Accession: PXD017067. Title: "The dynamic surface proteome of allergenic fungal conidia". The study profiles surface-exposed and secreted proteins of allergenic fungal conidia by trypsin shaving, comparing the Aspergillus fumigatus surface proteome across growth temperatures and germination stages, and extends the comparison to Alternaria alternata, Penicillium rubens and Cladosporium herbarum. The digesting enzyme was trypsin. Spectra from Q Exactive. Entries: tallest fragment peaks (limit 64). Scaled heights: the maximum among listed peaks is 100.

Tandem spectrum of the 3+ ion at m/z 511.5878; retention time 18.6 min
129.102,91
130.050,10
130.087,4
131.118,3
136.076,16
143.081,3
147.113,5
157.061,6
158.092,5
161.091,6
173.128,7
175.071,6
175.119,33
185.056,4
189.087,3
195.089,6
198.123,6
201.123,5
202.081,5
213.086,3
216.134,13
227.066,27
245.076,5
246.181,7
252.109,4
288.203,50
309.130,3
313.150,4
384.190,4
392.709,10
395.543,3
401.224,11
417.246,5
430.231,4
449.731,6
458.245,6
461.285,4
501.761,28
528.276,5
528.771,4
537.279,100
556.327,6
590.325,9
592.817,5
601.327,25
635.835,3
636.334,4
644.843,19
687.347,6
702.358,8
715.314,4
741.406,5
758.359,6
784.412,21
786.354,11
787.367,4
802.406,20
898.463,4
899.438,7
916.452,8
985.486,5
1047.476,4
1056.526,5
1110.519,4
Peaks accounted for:
y1	175.119
y2	288.203
y3	417.246
y6++	401.224
y7++	458.245
y8++	501.761
y9++	537.279
y10++	601.327
y11++	644.843
y11+++	430.231
y12++	702.358
b1	130.050
b2	245.076
y1-NH3	158.092
y6-NH3	784.412
y6-NH3++	392.709
y7-NH3	898.463
y7-NH3++	449.731
y8-NH3	985.486
y9-NH3	1056.526
y9-H2O++	528.276
y9-NH3++	528.771
y10-NH3++	592.817
y11-H2O++	635.835
y11-NH3++	636.334
b2-H2O	227.066
internal-SK-H2O	198.123
internal-SN	202.081
internal-SK	216.134
Proposed peptides:
1. [Acetyl]-SDSKASNPMRELR (confidence 99%)
Monoisotopic mass: 1531.7413 Da
Precursor error: +0.2 ppm
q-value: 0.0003
From protein: 60S ribosomal protein (AA0117_g7832, A0A177DQE1)
Position in protein: 2-14
Residues the ladder does not order: P8-R10